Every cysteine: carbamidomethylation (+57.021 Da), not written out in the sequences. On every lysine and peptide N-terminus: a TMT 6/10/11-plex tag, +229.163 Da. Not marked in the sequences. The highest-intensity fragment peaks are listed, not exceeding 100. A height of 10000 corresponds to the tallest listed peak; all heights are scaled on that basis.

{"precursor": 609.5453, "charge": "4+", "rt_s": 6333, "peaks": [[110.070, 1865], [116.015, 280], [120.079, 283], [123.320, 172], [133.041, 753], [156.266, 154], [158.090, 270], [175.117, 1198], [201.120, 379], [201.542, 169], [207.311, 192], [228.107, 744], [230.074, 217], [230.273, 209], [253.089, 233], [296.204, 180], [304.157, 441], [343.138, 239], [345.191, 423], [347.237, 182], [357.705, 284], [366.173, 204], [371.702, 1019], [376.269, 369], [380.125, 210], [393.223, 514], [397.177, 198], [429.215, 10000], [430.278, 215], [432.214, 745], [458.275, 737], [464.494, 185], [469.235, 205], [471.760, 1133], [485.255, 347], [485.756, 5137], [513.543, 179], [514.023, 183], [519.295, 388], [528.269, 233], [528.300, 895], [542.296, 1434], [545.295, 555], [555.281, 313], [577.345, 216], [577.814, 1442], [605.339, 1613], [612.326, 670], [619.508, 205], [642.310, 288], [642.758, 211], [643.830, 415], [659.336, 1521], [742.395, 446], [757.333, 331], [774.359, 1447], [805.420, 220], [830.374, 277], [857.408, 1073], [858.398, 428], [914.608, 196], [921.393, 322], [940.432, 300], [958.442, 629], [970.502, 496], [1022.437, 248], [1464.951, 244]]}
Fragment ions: 175.117 (y1); 304.157 (y2); 432.214 (y3); 545.295 (y4); 659.336 (y5); 774.359 (y6); 921.393 (y7); 1022.437 (y8); 345.191 (b1); 458.275 (b2); 605.339 (b3); 742.395 (b4); 371.702 (b4(2+)); 429.215 (b5(2+)); 970.502 (b6); 485.756 (b6(2+)); 542.296 (b7(2+)); 577.814 (b8(2+)); 158.090 (y1-NH3); 528.269 (y4-NH3); 642.310 (y5-NH3); 757.333 (y6-NH3); 958.442 (y8-CH4SO); 430.278 (a2); 577.345 (a3); 201.120 (internal-VT); 230.074 (internal-DN); 253.089 (internal-HD); 366.173 (internal-HDL); 110.070 (Imm-H); 120.079 (Imm-F); 133.041 (Imm-C(cam))
Peptide matches: {"DIFHDLIACVTM(ox)DNLQER": "near certain, 99%"}
PTMs: oxidation on M12
Precursor mass error: -12.4 ppm
Matched intensity: 74%
From protein: SLIT-ROBO Rho GTPase-activating protein 2 (Srgap2, Q91Z67)
Species: Mus musculus

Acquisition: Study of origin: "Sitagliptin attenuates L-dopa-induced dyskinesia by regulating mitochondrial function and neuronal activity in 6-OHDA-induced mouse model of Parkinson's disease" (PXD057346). Sample species: Mus musculus. Recorded for this sample: run type: fraction series; material: striatum; mixed conditions: vehicle + L-dopa and sitagliptin + L-dopa; fraction: fraction 09. Proteolytic enzyme: trypsin. Fragmentation: HCD; instrument: Orbitrap Exploris 240.